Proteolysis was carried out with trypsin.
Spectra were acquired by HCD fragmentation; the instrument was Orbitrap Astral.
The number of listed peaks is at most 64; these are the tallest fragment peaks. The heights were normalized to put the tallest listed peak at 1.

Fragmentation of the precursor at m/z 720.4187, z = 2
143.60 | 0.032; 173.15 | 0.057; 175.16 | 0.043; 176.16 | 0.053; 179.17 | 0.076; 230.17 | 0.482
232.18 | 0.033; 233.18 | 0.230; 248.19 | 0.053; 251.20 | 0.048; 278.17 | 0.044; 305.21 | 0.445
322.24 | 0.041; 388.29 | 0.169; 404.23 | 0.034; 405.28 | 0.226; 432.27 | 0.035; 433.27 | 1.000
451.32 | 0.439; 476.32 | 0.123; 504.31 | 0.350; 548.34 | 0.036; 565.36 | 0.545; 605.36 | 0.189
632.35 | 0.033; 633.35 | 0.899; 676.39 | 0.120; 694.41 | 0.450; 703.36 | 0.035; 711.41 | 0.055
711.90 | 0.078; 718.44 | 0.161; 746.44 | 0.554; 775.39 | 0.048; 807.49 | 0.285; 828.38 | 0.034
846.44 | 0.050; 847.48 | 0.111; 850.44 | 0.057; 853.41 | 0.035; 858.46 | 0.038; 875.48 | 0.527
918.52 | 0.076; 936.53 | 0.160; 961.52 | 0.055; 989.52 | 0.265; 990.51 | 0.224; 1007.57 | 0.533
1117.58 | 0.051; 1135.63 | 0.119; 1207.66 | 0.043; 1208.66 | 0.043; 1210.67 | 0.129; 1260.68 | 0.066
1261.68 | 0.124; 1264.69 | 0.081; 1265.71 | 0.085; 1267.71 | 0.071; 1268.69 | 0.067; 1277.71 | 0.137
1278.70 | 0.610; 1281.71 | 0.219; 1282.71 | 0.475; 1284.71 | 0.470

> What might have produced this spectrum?
- [TMTpro]-QAEIENK[TMTpro]: confident, 99%

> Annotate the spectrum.
tag ion at 305.21 | a1 at 405.28 | b1 at 433.27 | y1 at 451.32 | a2 at 476.32 | b2 at 504.31 | y2-17 at 548.34 | y2 at 565.36 | a3 at 605.36 | b3 at 633.35 | y3-18 at 676.39 | y3 at 694.41 | precursor-18^2 at 711.41 | precursor-17^2 at 711.90 | a4 at 718.44 | b4 at 746.44 | y4 at 807.49 | a5 at 847.48 | b5-17 at 858.46 | b5 at 875.48 | y5-18 at 918.52 | y5 at 936.53 | a6 at 961.52 | b6 at 989.52 | y6 at 1007.57

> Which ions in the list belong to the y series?
y1, y2, y3, y4, y5 and y6.